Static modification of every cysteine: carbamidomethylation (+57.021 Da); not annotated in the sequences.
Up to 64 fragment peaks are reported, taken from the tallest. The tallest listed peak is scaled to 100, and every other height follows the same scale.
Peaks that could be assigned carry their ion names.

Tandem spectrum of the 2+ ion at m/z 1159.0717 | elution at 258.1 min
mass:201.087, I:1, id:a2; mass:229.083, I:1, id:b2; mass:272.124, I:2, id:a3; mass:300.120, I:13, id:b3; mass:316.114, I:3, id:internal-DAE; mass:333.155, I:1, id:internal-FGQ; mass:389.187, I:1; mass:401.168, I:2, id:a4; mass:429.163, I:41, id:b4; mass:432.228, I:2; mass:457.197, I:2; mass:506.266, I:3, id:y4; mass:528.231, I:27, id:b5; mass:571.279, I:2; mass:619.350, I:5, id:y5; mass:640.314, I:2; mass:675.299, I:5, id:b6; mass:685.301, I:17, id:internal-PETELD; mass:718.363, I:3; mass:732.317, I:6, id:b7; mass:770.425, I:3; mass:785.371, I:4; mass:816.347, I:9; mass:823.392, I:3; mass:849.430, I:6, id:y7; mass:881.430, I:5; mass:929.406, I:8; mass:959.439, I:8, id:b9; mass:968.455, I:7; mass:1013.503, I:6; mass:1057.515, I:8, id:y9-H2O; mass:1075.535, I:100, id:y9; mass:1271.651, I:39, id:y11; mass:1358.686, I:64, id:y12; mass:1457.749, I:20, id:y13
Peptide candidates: {"[Acetyl]-ADAEVFGQVSPVPETELDMLK": 0.99}
Theoretical neutral mass: 2316.1195 Da | Precursor error: +4.0 ppm | Intensity explained: 87% | From protein: Putative transmembrane protein (BN1205_049183, V4YUF5) | Residues: 2-22 | Protein's organism: Toxoplasma gondii | Precursor neutral mass: 2316.129 Da

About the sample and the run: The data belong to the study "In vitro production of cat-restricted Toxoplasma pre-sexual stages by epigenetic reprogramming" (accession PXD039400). Organisms in this study: Homo sapiens and Toxoplasma gondii RH. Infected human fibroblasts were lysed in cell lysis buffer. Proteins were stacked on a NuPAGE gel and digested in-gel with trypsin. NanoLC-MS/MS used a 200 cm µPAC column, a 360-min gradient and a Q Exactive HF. Experimental condition: strain: RH AP2XII-1 mAID / AP2XI-2 mAID; material: infected human foreskin fibroblast cells; genotype: AP2XII-1 and AP2XI-2 conditional double knockdown (auxin-inducible degron); treatment: indole-3-acetic acid (AP2 depletion); time: 48 h; medium: DMEM with 10% fetal bovine serum. Proteins were digested with trypsin. These spectra were measured on Q Exactive HF.